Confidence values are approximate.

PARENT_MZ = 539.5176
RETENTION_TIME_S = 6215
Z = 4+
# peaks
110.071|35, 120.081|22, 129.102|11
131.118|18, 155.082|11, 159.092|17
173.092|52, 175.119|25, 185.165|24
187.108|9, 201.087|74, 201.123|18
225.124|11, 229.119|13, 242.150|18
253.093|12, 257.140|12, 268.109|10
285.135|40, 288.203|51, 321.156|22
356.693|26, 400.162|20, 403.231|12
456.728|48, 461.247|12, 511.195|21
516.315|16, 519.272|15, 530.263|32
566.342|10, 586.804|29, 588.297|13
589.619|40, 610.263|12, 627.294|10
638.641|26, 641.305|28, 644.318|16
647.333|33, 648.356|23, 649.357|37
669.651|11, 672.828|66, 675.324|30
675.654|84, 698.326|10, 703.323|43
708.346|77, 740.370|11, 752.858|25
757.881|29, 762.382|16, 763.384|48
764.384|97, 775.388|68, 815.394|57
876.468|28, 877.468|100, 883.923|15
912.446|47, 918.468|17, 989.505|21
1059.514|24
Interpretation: LQFHDVAGDIFHQQC[+57.0215]K[+56.0262]R
Conf.: very likely, 90%
Mods: carbamidomethylation on C15 and propionylation on K16
Formula: C95H143N29O27S
Calculated monoisotopic mass: 2154.0429 Da
Share of listed intensity explained: 48%
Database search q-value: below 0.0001
Protein: Glucose-6-phosphate 1-dehydrogenase (G6PD, P11413)
Order not fixed by the main ion series: L1-Q2, C15-K16
Annotation:
  175.119 y1+
  519.272 y3+
  647.333 y4+
  775.388 y5+
  912.446 y6+
  456.728 y6++
  1059.514 y7+
  530.263 y7++
  586.804 y8++
  644.318 y9++
  672.828 y10++
  708.346 y11++
  757.881 y12++
  815.394 y13++
  883.923 y14++
  589.619 y14+++
  638.641 y15+++
  242.150 b2+
  641.305 b5+
  321.156 b5++
  740.370 b6+
  225.124 b2-NH3+
  201.123 DI-CO internal
  229.119 DI internal
  253.093 HD internal
  257.140 FH-CO internal
  285.135 FH internal
  400.162 FHD internal
  110.071 immonium H
  120.081 immonium F

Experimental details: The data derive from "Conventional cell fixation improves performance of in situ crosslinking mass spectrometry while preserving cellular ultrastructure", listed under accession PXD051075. Organisms in this study: Escherichia coli and Homo sapiens. Experimental condition: strain: A549; material: cells; treatment: no fixation; dose: 1 mM labeling reagent; time: 30 min labeling; medium: Ham's F-12K with 10% FBS. Digestion of the proteins employed trypsin. MS/MS on Orbitrap Eclipse, fragmentation by HCD.